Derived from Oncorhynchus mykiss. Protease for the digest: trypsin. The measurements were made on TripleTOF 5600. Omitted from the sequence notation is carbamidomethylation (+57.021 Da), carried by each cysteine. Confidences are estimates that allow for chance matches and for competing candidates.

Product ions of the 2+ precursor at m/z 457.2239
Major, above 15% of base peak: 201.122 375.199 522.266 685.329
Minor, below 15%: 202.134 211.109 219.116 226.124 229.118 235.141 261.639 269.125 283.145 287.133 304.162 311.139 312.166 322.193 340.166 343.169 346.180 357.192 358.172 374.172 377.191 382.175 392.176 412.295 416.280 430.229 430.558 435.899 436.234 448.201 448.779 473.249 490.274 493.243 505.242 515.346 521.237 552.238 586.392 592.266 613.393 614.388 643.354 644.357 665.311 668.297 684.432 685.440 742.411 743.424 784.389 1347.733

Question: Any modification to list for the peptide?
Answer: Negative.

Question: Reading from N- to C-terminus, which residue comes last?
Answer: It is arginine (R).

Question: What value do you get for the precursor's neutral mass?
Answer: 912.433 Da, the result of (m/z minus 1.00728) times 2.

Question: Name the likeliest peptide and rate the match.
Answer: EVYFAER
Match confidence: 0.99
Lower-ranked matches: none in contention

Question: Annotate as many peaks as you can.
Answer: 685.329 is y5, 522.266 is y4, 375.199 is y3, 201.122 is a2, 283.145 is internal YF-CO, 374.172 is b3-H2O, 304.162 is y2, 343.169 is y5²⁺, 229.118 is b2, 521.237 is b4-H2O, 311.139 is internal YF, 358.172 is y3-NH3, 211.109 is b2-H2O, 784.389 is y6, 287.133 is y2-NH3, 505.242 is y4-NH3, 261.639 is y4²⁺, 668.297 is y5-NH3, 357.192 is y3-H2O, 382.175 is internal YFA